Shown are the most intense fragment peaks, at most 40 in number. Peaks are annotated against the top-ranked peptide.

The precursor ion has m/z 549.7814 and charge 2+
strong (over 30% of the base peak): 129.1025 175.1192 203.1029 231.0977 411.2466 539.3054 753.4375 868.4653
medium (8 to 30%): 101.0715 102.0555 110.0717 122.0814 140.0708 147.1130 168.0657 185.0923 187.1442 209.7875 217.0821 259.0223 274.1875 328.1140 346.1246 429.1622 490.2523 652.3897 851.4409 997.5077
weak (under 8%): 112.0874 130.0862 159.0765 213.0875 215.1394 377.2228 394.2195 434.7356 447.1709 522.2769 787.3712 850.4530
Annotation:
  175.12 y1
  274.19 y2
  411.25 y3
  539.31 y4
  652.39 y5
  753.44 y6
  377.22 y6 2+
  868.47 y7
  434.74 y7 2+
  997.51 y8
  231.10 b2
  346.12 b3
  447.17 b4
  394.22 y3-NH3
  522.28 y4-NH3
  850.45 y7-H2O
  851.44 y7-NH3
  490.25 y8-H2O 2+
  213.09 b2-H2O
  328.11 b3-H2O
  429.16 b4-H2O
  203.10 a2
  187.14 int(TL-CO)
  215.14 int(TL)
  217.08 int(DT)
  101.07 Q immonium
  102.06 E immonium
  110.07 H immonium
  112.09 R-NH3 immonium
Top candidate: TEDTLQHVR
Certainty: almost certain, 99%
Modified residues: none | Molecular formula: C45H75N15O17 | Monoisotopic mass: 1097.5465 Da | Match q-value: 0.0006 | Precursor neutral mass: 1097.548 Da

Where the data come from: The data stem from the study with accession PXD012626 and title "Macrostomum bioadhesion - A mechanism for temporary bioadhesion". Derived from Macrostomum lignano. Experimental condition: strain: DV1. The sample was digested using trypsin. Peptides were fragmented with HCD and the spectra were recorded on Q Exactive.